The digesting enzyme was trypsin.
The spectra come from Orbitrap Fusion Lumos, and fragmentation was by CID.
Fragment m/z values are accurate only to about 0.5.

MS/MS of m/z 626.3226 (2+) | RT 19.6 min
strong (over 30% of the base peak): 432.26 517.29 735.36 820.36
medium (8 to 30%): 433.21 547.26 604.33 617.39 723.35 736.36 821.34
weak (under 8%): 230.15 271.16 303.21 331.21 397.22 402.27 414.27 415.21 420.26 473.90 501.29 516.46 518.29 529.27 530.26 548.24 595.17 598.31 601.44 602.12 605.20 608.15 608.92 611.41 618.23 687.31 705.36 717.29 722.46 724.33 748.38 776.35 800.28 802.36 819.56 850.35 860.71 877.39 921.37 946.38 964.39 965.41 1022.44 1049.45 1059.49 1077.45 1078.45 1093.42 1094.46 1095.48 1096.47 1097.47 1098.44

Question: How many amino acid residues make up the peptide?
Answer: It contains 10 residues.

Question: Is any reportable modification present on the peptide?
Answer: Yes (a TMT 6/10/11-plex tag on the N-terminus).

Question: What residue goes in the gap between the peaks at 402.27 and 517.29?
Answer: The gap equals 115.02 and corresponds to aspartate (D), which has a residue mass of 115.03.

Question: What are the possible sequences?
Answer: [TMT6plex]-TADTSDGSLR (almost certain)

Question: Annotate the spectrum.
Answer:
mz,ion
331.21,b1
402.27,b2
414.27,y4-H2O
415.21,y4-NH3
432.26,y4
433.21,y4 iso1
517.29,b3
518.29,b3 iso1
529.27,y5-H2O
547.26,y5
548.24,y5 iso1
617.39,prec-H2O++
705.36,b5
735.36,y7
736.36,y7 iso1
802.36,b6-H2O
820.36,b6
821.34,b6 iso1
850.35,y8
877.39,b7
921.37,y9
946.38,b8-H2O
964.39,b8
965.41,b8 iso1
1059.49,b9-H2O
1077.45,b9
1078.45,b9 iso1